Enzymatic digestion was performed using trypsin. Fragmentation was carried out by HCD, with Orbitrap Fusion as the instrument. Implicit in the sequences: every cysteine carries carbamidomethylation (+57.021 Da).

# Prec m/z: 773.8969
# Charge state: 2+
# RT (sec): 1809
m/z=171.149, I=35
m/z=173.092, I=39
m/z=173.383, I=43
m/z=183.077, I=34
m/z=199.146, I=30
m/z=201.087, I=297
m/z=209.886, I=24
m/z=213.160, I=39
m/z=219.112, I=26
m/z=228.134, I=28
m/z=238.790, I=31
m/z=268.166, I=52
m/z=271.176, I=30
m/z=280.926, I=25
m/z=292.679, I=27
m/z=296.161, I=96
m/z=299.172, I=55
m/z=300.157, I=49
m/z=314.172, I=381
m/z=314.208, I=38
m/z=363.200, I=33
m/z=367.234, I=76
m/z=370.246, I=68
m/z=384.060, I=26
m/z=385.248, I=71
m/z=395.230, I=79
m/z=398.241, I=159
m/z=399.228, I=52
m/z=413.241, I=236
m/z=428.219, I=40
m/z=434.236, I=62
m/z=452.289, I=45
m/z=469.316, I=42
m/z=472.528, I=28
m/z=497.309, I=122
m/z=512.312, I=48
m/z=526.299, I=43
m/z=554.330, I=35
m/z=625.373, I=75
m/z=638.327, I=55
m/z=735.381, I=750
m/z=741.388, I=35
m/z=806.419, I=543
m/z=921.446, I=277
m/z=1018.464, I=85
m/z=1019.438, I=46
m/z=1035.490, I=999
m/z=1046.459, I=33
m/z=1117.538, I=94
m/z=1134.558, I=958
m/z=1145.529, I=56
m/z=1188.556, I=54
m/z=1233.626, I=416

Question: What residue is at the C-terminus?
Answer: Arginine [R].

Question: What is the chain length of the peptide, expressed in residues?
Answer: The peptide is 15 residues long.

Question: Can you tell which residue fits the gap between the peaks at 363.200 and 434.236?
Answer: Observed difference: 71.036. Matching residue: alanine (A). Residue mass: 71.037.

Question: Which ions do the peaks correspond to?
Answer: y3 +TSR = 363.200 | y4 +A = 434.236 | y6 +GF = 638.327 | y7 +P = 735.381 | y8 +A = 806.419 | y9 +D = 921.446 | y10 +N = 1035.490 | y11 +V = 1134.558 | y12 +V = 1233.626 | b2 +EA = 201.087 | b3 +I = 314.172 | b4 +V = 413.241 | b5 +V = 512.312 | b7 +ND = 741.388 | y10-17 = 1018.464 | y11-17 = 1117.538 | b2-18 = 183.077 | b3-18 = 296.161 | b4-18 = 395.230 | a2 = 173.092 | a4 = 385.248 | int(VV-28) = 171.149 | int(VV) = 199.146 | int(IV) = 213.160 | int(FA) = 219.112 | int(VVND) = 428.219

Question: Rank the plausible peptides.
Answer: EAIVVNDAPGFATSR
ID confidence: confident, 99%
Also possible: none in contention

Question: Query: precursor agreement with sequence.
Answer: Theory gives m/z 773.8966; the error is then +0.3 ppm.